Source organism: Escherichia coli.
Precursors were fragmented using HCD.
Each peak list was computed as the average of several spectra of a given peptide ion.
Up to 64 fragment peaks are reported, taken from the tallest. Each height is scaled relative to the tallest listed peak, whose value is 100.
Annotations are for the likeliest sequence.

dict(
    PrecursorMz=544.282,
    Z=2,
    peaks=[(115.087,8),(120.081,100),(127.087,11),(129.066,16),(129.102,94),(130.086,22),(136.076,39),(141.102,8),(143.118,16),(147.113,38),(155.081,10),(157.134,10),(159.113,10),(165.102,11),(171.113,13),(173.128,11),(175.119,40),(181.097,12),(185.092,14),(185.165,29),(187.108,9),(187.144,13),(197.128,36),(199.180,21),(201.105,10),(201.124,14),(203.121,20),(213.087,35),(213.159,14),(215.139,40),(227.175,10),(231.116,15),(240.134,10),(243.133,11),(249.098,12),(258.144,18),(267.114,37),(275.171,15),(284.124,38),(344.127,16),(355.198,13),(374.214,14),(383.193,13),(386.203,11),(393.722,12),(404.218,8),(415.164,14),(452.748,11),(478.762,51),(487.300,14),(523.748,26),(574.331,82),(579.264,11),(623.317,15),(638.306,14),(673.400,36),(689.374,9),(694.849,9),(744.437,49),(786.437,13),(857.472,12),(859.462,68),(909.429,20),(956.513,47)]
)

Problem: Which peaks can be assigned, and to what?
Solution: 175.119 y1; 374.214 y3; 487.300 y4; 574.331 y5; 673.400 y6; 744.437 y7; 859.462 y8; 956.513 y9; 478.762 y9^2+; 344.127 b3; 415.164 b4; 201.105 a2; 240.134 internal AVS-18; 258.144 internal AVS; 284.124 internal PDA; 383.193 internal PDAV

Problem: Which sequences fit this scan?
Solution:
#1 MPDAVSLAQR | 99%

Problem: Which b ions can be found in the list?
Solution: b3 and b4.

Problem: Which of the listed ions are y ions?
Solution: y1, y3, y4, y5, y6, y7, y8 and y9.

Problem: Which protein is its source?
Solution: Release factor glutamine methyltransferase (prmC, P0ACC1), residues 142 to 151.

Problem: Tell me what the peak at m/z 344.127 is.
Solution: m/z 344.127 is due to b3, that is, the first 3 residues (MPD), charge 1+.